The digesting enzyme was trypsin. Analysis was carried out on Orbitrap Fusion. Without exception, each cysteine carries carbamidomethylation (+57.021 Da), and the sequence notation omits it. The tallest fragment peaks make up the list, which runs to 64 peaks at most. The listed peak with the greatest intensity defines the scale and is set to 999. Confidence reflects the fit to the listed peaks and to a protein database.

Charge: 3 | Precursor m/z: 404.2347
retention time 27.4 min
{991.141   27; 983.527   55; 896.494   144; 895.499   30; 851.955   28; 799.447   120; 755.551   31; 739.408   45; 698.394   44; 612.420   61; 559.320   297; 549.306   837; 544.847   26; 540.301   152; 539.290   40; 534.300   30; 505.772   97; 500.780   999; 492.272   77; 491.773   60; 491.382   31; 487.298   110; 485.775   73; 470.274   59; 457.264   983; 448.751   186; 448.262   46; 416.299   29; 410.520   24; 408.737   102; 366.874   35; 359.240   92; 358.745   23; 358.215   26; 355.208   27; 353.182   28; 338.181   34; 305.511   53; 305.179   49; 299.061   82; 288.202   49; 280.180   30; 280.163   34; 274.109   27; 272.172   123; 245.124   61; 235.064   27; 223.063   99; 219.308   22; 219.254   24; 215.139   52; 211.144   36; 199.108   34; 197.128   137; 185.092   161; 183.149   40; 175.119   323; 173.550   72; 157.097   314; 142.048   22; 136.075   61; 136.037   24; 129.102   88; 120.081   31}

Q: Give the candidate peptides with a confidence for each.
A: IPSPTRPSLSR - 99%

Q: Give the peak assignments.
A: 157.097: int. PS-CO; 175.119: y1+; 183.149: a2+; 185.092: int. PS; 199.108: int. PT; 211.144: b2+; 245.124: y2-NH3+; 280.163: y5++; 305.179: y8+++; 305.511: y8+++ 13C; 355.208: int. PTR; 358.215: y6++; 408.737: y7++; 448.262: y8-H2O++; 448.751: y8-NH3++; 457.264: y8++; 491.773: y9-H2O++; 492.272: y9-NH3++; 500.780: y9++; 539.290: int. PSPTR; 540.301: y10-H2O++; 549.306: y10++; 559.320: y5+; 698.394: y6-NH3+; 799.447: y7-NH3+; 896.494: y8-NH3+; 983.527: y9-NH3+